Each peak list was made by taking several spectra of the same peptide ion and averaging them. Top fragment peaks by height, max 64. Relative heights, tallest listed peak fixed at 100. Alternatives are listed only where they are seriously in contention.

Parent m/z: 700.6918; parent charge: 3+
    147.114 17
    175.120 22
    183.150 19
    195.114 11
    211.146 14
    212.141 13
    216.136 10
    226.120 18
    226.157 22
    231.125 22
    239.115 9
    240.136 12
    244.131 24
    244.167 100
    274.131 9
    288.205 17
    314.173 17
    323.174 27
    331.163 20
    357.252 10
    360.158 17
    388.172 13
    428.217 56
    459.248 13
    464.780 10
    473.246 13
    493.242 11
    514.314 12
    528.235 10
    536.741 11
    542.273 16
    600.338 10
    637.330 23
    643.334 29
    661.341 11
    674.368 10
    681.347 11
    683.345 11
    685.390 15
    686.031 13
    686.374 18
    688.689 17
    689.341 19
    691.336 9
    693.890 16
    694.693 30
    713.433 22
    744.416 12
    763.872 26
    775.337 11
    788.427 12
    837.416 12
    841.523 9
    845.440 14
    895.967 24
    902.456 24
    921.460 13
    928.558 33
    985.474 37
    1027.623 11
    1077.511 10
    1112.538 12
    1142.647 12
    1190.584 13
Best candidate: K(co2)HTSDTPFDVSKLNELPK
Confidence in the match: 0.99
Next best: none close
Modified residues: carboxylation on K1; Elemental formula: C92H146N24O32; Calculated mass: 2099.0535 Da; Bonds covered: 13 of 17; Protein: L-asparaginase 2 (ansB, P00805); Residues: 218-235
Annotation: 147.114 [y(1)], 226.157 [y(2)-H2O], 244.167 [y(2)], 357.252 [y(3)], 360.158 [int(PFD)], 464.780 [y(8)^2+], 514.314 [y(9)^2+], 528.235 [b(9)-H2O^2+], 600.338 [y(5)], 643.334 [y(17)^3+], 693.890 [y(12)^2+], 694.693 [precursor-H2O^3+], 744.416 [y(13)^2+], 841.523 [y(7)], 845.440 [y(15)^2+], 895.967 [y(16)^2+], 928.558 [y(8)], 1027.623 [y(9)], 1142.647 [y(10)]

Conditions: Organism(s): Escherichia coli. The fragments were produced by HCD.